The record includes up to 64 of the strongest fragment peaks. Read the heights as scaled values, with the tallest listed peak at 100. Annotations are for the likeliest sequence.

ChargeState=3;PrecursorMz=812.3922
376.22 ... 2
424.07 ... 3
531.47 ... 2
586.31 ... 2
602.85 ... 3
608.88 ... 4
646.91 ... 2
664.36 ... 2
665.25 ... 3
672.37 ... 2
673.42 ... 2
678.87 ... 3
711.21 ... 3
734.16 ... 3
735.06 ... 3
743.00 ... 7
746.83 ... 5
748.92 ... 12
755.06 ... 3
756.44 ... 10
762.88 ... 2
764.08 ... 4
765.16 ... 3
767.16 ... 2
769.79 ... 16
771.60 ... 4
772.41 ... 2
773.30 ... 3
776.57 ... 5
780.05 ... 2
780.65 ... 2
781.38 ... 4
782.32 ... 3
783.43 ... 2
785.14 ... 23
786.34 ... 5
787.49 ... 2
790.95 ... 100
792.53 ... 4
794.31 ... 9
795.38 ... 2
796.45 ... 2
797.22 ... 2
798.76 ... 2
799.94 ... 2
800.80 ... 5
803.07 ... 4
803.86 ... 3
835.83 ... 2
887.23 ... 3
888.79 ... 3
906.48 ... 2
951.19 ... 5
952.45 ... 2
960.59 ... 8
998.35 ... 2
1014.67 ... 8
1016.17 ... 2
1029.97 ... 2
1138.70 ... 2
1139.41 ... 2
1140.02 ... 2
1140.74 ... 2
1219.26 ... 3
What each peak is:
608.88	y8^2
794.31	y11^2
586.31	b3
678.87	b9^2
743.00	b10^2
Proposed sequence: (+229.16)-QLDM(+15.99)DLEEHQGEM(+15.99)NQK(+229.16)
P(correct): 99%
Monoisotopic mass: 2434.1510 Da; Error: +1.5 ppm; Cleavages seen: 5 of 15; Protein: Intraflagellar transport protein 74 homolog (IFT74, Q96LB3); Position in protein: 342-357; Organism: Homo sapiens; Residues the ladder does not order: Q1-D3, M4-D5, L6-E8, G11-K16

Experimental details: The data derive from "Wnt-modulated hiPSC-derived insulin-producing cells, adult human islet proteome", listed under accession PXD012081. This one is from Homo sapiens. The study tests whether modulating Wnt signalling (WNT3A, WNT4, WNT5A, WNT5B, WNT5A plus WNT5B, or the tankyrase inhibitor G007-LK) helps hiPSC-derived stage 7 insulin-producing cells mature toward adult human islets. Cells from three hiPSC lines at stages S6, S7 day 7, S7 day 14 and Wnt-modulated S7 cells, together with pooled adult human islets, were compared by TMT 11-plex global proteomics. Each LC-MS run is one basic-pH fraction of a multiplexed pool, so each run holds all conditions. Recorded for this sample: run type: fraction series; material: hiPSC-derived pancreatic endocrine cells and adult pancreatic islets (mixed in TMT pool); extract: basic pH reversed-phase peptide fraction. Protease used: trypsin. Note that the data were acquired on Orbitrap Fusion with CID fragmentation. Fragments were measured at unit resolution, so match them within 0.5 m/z.